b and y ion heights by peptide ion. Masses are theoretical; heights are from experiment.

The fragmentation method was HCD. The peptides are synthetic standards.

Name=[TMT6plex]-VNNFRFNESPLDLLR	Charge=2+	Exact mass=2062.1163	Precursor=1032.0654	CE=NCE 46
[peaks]
> 175.119 <100%> [y1]
> 288.203 <13%> [y2]
> 329.239 <31%> [b1]
> 401.287 <67%> [y3]
> 443.282 <25%> [b2]
> 516.314 <5%> [y4]
> 557.324 <27%> [b3]
> 561.306 <1%> [b7++]
> 625.828 <4%> [b8++]
> 669.344 <3%> [b9++]
> 704.393 <12%> [b4]
> 726.451 <5%> [y6]
> 813.483 <5%> [y7]
> 831.925 <3%> [b12++]
> 860.494 <2%> [b5]
> 1250.648 <2%> [b8]
> 1434.733 <1%> [b10]

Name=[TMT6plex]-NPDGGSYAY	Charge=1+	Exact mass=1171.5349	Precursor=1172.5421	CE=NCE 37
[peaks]
> 253.118 <3%> [y2]
> 344.213 <100%> [b1]
> 441.266 <13%> [b2]
> 556.293 <58%> [b3]
> 613.314 <12%> [b4]
> 670.336 <17%> [b5]
> 757.368 <25%> [b6]
> 829.336 <4%> [y8]
> 920.431 <12%> [b7]
> 991.468 <6%> [b8]

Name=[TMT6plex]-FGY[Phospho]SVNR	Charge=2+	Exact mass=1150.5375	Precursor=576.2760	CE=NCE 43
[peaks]
> 175.119 <100%> [y1]
> 289.162 <37%> [y2]
> 377.239 <33%> [b1]
> 388.230 <7%> [y3]
> 434.260 <41%> [b2]
> 475.262 <9%> [y4]
> 677.290 <38%> [b3]
> 718.292 <3%> [y5]
> 764.322 <50%> [b4]
> 775.313 <23%> [y6]
> 863.390 <10%> [b5]

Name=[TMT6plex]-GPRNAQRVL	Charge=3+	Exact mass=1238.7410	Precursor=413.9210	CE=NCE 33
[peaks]
> 132.102 <46%> [y1]
> 270.676 <88%> [b3++]
> 287.192 <100%> [b1]
> 327.698 <39%> [b4++]
> 363.216 <23%> [b5++]
> 387.271 <27%> [y3]
> 427.246 <71%> [b6++]
> 477.286 <25%> [y8++]
> 515.330 <64%> [y4]
> 586.367 <59%> [y5]
> 700.410 <55%> [y6]

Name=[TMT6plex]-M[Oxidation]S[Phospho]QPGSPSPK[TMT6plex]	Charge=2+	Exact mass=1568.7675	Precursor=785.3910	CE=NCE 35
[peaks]
> 376.276 <9%> [y1]
> 377.206 <20%> [b1]
> 449.763 <2%> [y7++]
> 473.328 <91%> [y2]
> 544.204 <6%> [b2]
> 560.361 <8%> [y3]
> 657.413 <70%> [y4]
> 672.263 <3%> [b3]
> 801.467 <9%> [y6]
> 898.520 <100%> [y7]
> 1026.578 <10%> [y8]
> 1097.454 <4%> [b8]

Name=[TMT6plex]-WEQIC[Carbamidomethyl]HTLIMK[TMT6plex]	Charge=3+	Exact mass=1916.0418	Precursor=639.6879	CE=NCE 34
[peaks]
> 376.276 <69%> [y1]
> 416.250 <6%> [b1]
> 486.299 <10%> [y6++]
> 507.316 <90%> [y2]
> 542.266 <46%> [b6++]
> 545.292 <14%> [b2]
> 566.314 <5%> [y7++]
> 592.790 <90%> [b7++]
> 620.400 <100%> [y3]
> 649.332 <28%> [b8++]
> 673.351 <40%> [b3]
> 705.874 <14%> [b9++]
> 733.484 <75%> [y4]
> 786.435 <49%> [b4]
> 834.532 <56%> [y5]
> 946.465 <47%> [b5]
> 971.591 <10%> [y6]

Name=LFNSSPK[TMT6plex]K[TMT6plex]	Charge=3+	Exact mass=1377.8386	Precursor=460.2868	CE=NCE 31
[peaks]
> 261.160 <8%> [b2]
> 367.270 <2%> [y2++]
> 375.203 <2%> [b3]
> 376.276 <5%> [y1]
> 415.797 <43%> [y3++]
> 459.313 <20%> [y4++]
> 502.829 <34%> [y5++]
> 559.850 <100%> [y6++]
> 633.385 <22%> [y7++]
> 830.586 <1%> [y3]

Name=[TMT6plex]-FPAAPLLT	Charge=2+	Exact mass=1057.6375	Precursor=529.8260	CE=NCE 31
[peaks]
> 120.066 <3%> [y1]
> 233.150 <8%> [y2]
> 377.239 <10%> [b1]
> 443.286 <2%> [y4]
> 545.328 <11%> [b3]
> 616.366 <100%> [b4]
> 713.418 <5%> [b5]
> 826.502 <65%> [b6]
> 939.586 <2%> [b7]